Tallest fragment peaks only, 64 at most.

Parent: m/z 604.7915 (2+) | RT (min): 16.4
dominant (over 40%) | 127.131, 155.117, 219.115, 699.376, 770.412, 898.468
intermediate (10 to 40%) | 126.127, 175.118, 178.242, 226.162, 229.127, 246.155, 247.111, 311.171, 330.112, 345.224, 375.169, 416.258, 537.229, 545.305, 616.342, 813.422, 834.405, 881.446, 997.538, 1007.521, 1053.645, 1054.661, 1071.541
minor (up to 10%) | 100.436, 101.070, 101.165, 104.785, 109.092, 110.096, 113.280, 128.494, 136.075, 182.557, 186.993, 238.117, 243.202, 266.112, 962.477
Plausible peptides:
#1 M[Oxidation]VQAM[Oxidation]AEAVAR, very high
Calculated mass: 1207.5689 Da | Matched intensity: 58% | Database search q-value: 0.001 | Source protein: Trehalose-phosphatase (otsB, A0AA45L1B1) | Position in protein: 629-639 | Stretches of unproven order: M1-V2, A4-M5
Interpreted peaks:
101.070 imm. Q
175.118 y1+
219.115 a2+
229.127 y2-NH3+
246.155 y2+
247.111 b2+
311.171 b3-CH4SO+
345.224 y3+
375.169 b3+
416.258 y4+
545.305 y5+
616.342 y6+
699.376 y7-CH4SO+
770.412 y8-CH4SO+
834.405 y8+
898.468 y9-CH4SO+
962.477 y9+
997.538 y10-CH4SO+

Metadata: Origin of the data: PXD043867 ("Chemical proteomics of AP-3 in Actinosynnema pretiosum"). The sample was sourced from Actinosynnema pretiosum. The study asks which proteins of the ansamitocin P-3 (AP-3) producer Actinosynnema pretiosum bind its own product. Cell lysates were photo-crosslinked with an AP-3-derived diazirine-alkyne probe (QG-YNE) or a control probe lacking AP-3 (dead-YNE), enriched on streptavidin, and compared by TMT 2-plex in three assays with different UV exposure times. Recorded for this sample: strain: ATCC 31280; material: mycelium cell lysate; genotype: wild type; extract: photoaffinity probe pull-down, streptavidin enrichment; tmt mix: dead-YNE control probe (126) and QG-YNE AP-3 probe (127). Protease used: trypsin. The measurements used Orbitrap Fusion Lumos as the mass spectrometer and HCD for fragmentation.